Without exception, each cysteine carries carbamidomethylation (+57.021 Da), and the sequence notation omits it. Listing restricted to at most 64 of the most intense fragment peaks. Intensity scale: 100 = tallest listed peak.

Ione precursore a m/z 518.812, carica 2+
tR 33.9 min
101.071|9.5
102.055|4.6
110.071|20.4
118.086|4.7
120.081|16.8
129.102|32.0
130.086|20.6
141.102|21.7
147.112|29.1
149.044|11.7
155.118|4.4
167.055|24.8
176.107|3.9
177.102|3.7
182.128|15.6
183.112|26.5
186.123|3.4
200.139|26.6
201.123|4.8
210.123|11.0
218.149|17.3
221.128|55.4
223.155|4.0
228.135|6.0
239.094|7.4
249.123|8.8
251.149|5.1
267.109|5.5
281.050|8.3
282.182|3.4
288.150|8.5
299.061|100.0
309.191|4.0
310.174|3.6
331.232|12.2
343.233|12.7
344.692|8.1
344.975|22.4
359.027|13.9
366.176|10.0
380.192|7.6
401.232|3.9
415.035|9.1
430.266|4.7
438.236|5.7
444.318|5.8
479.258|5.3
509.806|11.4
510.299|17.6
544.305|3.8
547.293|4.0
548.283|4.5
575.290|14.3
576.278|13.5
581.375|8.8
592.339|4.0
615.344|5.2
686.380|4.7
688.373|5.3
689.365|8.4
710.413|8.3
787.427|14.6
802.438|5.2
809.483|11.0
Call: QVVEHILAK
P(correct): 0.99
PTMs: none
Formula: C47H81N13O13
Theoretical neutral mass: 1035.6077 Da
Intensity explained: 45%
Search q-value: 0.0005
Precursor neutral mass: 1035.609 Da
Order not fixed by the main ion series: Q1-V2
Labelled peaks:
m/z 147.112: y1 +K
m/z 218.149: y2 +A
m/z 331.232: y3 +L
m/z 444.318: y4 +I
m/z 581.375: y5 +H
m/z 710.413: y6 +E
m/z 809.483: y7 +V
m/z 228.135: b2 +QV
m/z 129.102: y1-H2O
m/z 130.086: y1-NH3
m/z 201.123: y2-NH3
m/z 210.123: b2-H2O
m/z 309.191: b3-H2O
m/z 310.174: b3-NH3
m/z 438.236: b4-H2O
m/z 575.290: b5-H2O
m/z 576.278: b5-NH3
m/z 288.150: b5-H2O++
m/z 688.373: b6-H2O
m/z 689.365: b6-NH3
m/z 344.692: b6-H2O++
m/z 802.438: b7-NH3
m/z 401.232: b7-H2O++
m/z 101.071: a1
m/z 200.139: a2
m/z 509.806: p-H2O++
m/z 510.299: p-NH3++
m/z 366.176: int. VEH
m/z 380.192: int. EHI
m/z 479.258: int. VEHI
m/z 102.055: immonium E
m/z 110.071: immonium H

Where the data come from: The digesting enzyme was trypsin. How were the spectra acquired? On Q Exactive, using HCD.